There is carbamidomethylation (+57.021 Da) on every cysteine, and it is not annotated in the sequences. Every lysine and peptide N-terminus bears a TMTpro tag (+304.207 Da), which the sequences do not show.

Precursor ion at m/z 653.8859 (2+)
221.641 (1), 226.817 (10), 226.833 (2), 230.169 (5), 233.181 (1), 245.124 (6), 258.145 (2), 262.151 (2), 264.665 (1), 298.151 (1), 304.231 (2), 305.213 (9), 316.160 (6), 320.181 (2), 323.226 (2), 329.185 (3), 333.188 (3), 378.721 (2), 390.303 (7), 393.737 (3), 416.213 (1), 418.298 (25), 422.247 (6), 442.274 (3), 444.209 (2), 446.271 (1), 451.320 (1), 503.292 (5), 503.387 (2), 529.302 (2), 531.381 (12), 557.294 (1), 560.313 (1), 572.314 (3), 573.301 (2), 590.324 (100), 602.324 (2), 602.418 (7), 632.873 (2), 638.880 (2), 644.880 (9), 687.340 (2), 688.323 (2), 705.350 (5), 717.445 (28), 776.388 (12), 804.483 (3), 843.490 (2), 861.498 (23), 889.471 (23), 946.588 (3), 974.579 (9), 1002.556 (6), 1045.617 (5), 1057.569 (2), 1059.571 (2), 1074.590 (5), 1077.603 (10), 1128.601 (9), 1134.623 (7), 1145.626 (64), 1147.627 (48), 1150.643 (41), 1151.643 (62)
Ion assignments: 262.151 is y2 +SR, 333.188 is y3 +A, 446.271 is y4 +L, 503.292 is y5 +G, 590.324 is y6 +S, 705.350 is y7 +D, 776.388 is y8 +A, 889.471 is y9 +I, 418.298 is b1 +L, 531.381 is b2 +I, 602.418 is b3 +A, 717.445 is b4 +D, 804.483 is b5 +S, 861.498 is b6 +G, 974.579 is b7 +L, 1045.617 is b8 +A, 245.124 is y2-NH3, 316.160 is y3-NH3, 572.314 is y6-H2O, 573.301 is y6-NH3, 687.340 is y7-H2O, 688.323 is y7-NH3, 843.490 is b6-H2O, 390.303 is a1, 503.387 is a2, 946.588 is a7, 644.880 is precursor-H2O^2+, 258.145 is int(SGL), 305.213 is tag ion
Proposed peptide: LIADSGLASR
Assignment confidence: 99%
Modified residues: only the fixed ones | Chemical formula: C50[13C]7H100N14[15N]2O18 | Explained intensity: 50% | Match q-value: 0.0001

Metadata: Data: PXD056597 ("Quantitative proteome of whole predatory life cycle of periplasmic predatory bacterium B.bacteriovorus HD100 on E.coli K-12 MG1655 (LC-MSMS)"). organism=Bdellovibrio bacteriovorus HD100. Conditions of this sample: strain: HD100 and K-12 MG1655; material: cell pellet; genotype: wild type; medium: Ca/HEPES buffer. Digest: trypsin. Instrument of acquisition: Orbitrap Fusion Lumos.